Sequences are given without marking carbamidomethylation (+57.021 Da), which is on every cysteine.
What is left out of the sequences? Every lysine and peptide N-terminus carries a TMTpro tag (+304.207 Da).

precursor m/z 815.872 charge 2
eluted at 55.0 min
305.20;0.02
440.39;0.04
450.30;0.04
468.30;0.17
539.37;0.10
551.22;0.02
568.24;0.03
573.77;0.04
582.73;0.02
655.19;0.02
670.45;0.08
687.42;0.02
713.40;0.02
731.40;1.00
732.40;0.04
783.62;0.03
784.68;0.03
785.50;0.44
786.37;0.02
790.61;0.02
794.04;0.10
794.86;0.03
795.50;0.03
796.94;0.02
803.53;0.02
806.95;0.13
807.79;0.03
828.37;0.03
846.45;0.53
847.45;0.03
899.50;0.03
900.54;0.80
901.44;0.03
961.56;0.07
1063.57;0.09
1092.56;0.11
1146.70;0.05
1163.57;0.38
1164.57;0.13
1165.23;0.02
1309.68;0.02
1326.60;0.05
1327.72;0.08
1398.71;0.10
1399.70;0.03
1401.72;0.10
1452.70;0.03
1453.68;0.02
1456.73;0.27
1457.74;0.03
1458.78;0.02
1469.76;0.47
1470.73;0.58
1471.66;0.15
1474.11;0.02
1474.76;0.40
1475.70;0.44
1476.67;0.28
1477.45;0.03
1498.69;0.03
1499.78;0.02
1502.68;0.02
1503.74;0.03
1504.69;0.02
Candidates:
1) YAMDDYTYER	99%
PTMs: only the fixed ones | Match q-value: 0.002 | Precursor neutral mass: 1629.729 Da | Stretches of unproven order: T7-Y8
Peak identities: 440.39: a1, 450.30: y3-17, 468.30: b1, 539.37: b2, 568.24: y4, 670.45: b3, 713.40: y5-18, 731.40: y5, 732.40: y5 13C, 785.50: b4, 786.37: b4 13C, 806.95: prec-18(2+), 828.37: y6-18, 846.45: y6, 847.45: y6 13C, 900.54: b5, 901.44: b5 13C, 961.56: y7, 1063.57: b6, 1092.56: y8, 1146.70: b7-18, 1163.57: y9, 1309.68: b8-18, 1327.72: b8, 1456.73: b9, 1457.74: b9 13C

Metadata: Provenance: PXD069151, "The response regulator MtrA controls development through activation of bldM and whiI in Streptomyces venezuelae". The material is from Streptomyces venezuelae. The study asks how the response regulator MtrA controls development in Streptomyces venezuelae, whose deletion mutant is bald on R2YE but sporulates on MYM agar. Wild-type and mtrA deletion strains were grown on MYM or R2YE (without glucose) agar and compared by TMT-multiplexed proteomics. Recorded for this sample: strain: NRRL B-65442; material: mycelium from agar colonies; time: 5 days; mixed channels: wild type and mtrA deletion, each on MYM agar and R2YE agar; genome: NZ_CP018074.1. Cleaved with trypsin. Peptides were fragmented with CID and the spectra were recorded on Orbitrap Eclipse. Fragment m/z values are accurate only to about 0.5.